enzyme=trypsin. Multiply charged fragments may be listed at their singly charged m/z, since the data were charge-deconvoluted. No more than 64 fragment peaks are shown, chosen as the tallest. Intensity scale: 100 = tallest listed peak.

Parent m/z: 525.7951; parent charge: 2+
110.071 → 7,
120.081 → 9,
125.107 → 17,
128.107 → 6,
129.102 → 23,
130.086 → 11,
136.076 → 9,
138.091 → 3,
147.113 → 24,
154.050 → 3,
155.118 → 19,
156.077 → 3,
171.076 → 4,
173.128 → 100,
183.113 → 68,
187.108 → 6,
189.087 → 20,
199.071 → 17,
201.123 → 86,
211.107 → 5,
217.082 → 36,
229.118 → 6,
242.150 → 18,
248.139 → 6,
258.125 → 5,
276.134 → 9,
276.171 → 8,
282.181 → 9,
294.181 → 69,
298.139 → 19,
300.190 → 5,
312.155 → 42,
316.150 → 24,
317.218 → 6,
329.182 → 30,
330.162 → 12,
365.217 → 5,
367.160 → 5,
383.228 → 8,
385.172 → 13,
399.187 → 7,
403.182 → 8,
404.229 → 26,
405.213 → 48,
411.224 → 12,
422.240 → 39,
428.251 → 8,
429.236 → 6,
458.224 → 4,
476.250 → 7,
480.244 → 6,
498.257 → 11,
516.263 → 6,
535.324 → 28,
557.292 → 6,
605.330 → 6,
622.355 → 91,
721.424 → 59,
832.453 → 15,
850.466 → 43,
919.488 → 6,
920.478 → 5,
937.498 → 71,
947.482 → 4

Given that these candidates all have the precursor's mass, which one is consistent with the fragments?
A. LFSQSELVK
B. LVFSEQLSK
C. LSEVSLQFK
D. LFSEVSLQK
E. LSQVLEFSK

Candidate C. Matched b and y ions: 3 for A, 2 for B, 12 for C, 2 for D and 6 for E.

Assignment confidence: high
Fragment matches: 147.113 -> y1, 294.181 -> y2, 422.240 -> y3, 535.324 -> y4, 622.355 -> y5, 721.424 -> y6, 850.466 -> y7, 937.498 -> y8, 201.123 -> b2, 330.162 -> b3, 429.236 -> b4, 516.263 -> b5, 129.102 -> y1-H2O, 130.086 -> y1-NH3, 276.171 -> y2-H2O, 404.229 -> y3-H2O, 405.213 -> y3-NH3, 605.330 -> y5-NH3, 832.453 -> y7-H2O, 919.488 -> y8-H2O, 920.478 -> y8-NH3, 183.113 -> b2-H2O, 312.155 -> b3-H2O, 411.224 -> b4-H2O, 498.257 -> b5-H2O, 173.128 -> a2, 187.108 -> int(VS), 189.087 -> int(SE-CO), 199.071 -> int(SE-H2O), 211.107 -> int(EV-H2O), 217.082 -> int(SE), 229.118 -> int(EV), 242.150 -> int(LQ), 248.139 -> int(QF-CO), 276.134 -> int(QF), 282.181 -> int(VSL-H2O), 298.139 -> int(SEV-H2O), 300.190 -> int(VSL), 316.150 -> int(SEV), 329.182 -> int(SLQ), 403.182 -> int(SEVS), 428.251 -> int(VSLQ), 476.250 -> int(SLQF), 120.081 -> F immonium